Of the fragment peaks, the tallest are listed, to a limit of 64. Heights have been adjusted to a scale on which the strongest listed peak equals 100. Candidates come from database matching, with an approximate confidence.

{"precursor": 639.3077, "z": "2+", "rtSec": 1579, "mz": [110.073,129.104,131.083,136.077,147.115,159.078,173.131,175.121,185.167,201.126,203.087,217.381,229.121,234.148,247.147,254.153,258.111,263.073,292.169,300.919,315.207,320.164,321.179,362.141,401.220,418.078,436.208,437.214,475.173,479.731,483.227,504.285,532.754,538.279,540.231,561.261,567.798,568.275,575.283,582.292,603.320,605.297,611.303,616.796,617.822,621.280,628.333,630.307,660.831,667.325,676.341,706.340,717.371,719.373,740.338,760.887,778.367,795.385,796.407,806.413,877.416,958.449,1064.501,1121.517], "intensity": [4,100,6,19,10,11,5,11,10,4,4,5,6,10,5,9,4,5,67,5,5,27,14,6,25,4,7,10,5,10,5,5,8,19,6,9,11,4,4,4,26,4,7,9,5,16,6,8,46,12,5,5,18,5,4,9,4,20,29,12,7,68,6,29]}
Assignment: (+57.02)-VYYQEHPER - fair, 80%
Assigned peaks:
y1+	175.121
y3+	401.220
y4+	538.279
y5+	667.325
y6+	795.385
y7+	958.449
y7++	479.731
y8+	1121.517
y8++	561.261
b2+	320.164
b3+	483.227
b5+	740.338
a1+	129.104
a2+	292.169
p-H2O++	630.307
int(QE)	258.111
imm(H)	110.073
imm(Y)	136.077

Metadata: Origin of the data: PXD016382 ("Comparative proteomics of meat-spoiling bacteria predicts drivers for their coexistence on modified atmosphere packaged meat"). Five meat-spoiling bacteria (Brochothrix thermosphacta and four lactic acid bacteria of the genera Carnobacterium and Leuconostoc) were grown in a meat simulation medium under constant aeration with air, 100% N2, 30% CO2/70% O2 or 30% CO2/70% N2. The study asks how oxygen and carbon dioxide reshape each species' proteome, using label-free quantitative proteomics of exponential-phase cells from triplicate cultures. Conditions of this sample: material: bacterial cells; medium: meat simulation medium; time: exponential growth phase. The protease here was trypsin. Run on Q Exactive HF-X, fragmented with HCD.